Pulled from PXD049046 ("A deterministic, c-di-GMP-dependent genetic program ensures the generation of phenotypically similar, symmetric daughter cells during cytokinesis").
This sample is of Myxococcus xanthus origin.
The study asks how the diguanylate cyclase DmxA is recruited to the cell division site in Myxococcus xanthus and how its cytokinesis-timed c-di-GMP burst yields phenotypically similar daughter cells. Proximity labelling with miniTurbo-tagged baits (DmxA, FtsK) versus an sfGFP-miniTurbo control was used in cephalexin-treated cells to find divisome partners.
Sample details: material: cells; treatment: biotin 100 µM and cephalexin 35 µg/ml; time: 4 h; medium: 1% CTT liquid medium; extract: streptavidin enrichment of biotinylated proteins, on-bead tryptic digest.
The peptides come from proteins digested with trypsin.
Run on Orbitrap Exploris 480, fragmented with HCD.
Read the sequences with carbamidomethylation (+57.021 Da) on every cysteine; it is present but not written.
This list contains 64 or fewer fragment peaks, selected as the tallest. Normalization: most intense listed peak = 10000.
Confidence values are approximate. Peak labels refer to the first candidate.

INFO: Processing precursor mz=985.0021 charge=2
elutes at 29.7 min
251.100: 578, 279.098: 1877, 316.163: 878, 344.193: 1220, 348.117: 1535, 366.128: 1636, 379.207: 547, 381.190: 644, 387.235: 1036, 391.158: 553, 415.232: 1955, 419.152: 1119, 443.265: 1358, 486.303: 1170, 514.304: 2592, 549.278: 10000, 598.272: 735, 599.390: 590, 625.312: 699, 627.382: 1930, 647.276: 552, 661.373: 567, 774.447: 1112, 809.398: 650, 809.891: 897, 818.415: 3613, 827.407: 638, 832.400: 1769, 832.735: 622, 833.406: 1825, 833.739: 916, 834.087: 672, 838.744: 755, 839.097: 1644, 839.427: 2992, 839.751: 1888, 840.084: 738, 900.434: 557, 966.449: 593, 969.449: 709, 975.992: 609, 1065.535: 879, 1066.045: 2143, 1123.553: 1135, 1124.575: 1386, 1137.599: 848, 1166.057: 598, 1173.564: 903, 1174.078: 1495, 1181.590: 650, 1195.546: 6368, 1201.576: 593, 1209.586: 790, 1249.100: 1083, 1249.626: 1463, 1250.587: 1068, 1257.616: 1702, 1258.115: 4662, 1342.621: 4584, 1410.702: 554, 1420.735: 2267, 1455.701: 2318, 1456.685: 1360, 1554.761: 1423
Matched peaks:
316.16: b3
344.19: PFV internal
387.24: a4
415.23: b4
443.27: PFVV internal
486.30: a5
514.30: b5
549.28: y5
598.27: y11(2+)
599.39: a6
627.38: b6
647.28: y6-NH3
774.45: b7
818.42: y15-H2O(2+)
827.41: y15(2+)
832.40: y8
833.41: y8 isotope
969.45: y9
975.99: prec-H2O(2+)
1137.60: b10
1195.55: y11
1342.62: y12
1420.74: b13
1455.70: y13
1554.76: y14
Possible peptides:
1. APFVVIFPEHPADPGGYR (90%)
Error: +0.1 ppm; Explained intensity: 54%; Backbone bonds with an ion: 8 of 17; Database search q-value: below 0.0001; Source protein: Zinc finger/thioredoxin putative domain-containing protein (HNV28_33610, A0A7Y4IQ07); Protein positions: 600-617; Taxon: Myxococcus xanthus; Neutral mass: 1967.990 Da; Residues the ladder does not order: A1-F3, P8-E9, P11-D13, P14-R18